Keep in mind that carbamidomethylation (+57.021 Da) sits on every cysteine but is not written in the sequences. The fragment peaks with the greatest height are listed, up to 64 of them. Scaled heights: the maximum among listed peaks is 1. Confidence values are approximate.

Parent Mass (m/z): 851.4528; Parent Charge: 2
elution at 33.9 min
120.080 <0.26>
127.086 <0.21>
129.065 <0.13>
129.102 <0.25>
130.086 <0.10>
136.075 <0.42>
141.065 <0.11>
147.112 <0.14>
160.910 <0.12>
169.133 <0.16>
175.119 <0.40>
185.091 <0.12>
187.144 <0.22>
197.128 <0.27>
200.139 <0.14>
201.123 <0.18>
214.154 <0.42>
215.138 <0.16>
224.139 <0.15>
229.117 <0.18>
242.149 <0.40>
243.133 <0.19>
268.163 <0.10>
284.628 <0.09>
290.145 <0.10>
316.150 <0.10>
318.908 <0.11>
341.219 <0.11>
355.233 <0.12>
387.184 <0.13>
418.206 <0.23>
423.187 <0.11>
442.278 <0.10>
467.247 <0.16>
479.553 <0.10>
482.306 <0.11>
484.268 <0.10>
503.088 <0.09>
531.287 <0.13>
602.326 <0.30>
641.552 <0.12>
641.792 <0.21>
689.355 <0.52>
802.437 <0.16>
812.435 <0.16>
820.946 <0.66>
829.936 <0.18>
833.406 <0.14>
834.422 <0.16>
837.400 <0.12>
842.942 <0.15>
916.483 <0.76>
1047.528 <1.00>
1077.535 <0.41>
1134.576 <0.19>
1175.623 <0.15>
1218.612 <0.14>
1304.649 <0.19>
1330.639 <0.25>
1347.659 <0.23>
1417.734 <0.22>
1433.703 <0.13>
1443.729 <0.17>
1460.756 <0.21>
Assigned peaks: [(175.119, "y1 +R"), (290.145, "y2 +D"), (418.206, "y3 +Q"), (531.287, "y4 +I"), (602.326, "y5 +A"), (689.355, "y6 +S"), (802.437, "y7 +L"), (916.483, "y8 +N"), (1047.528, "y9 +M"), (1218.612, "y10 +K(+43.01)"), (1347.659, "y11 +E"), (1460.756, "y12 +I"), (242.149, "b2 +QL"), (355.233, "b3 +I"), (484.268, "b4 +E"), (1330.639, "y11-NH3"), (1443.729, "y12-NH3"), (224.139, "b2-H2O"), (467.247, "b4-NH3"), (214.154, "a2"), (842.942, "p-NH3^2"), (201.123, "int LS"), (215.138, "int IE-CO"), (243.133, "int IE")]
Call: QLIEK(+43.01)MNLSAIQDR (90%)
Modified residues: carbamylation on K5; Chemical formula: C71H124N22O24S; Calculated monoisotopic mass: 1700.8880 Da; Precursor error: +1.8 ppm; Explained intensity: 48%; Backbone bonds with an ion: 12 of 13; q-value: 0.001; Protein's organism: Canis lupus; Neutral mass: 1700.891 Da; Residues whose order the peaks leave open: Q1-L2

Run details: Sample organism: Canis lupus lupus. The sample: material: periodontal ligament stem cells. Digestion enzyme: trypsin. Mass spectrometer: Q Exactive.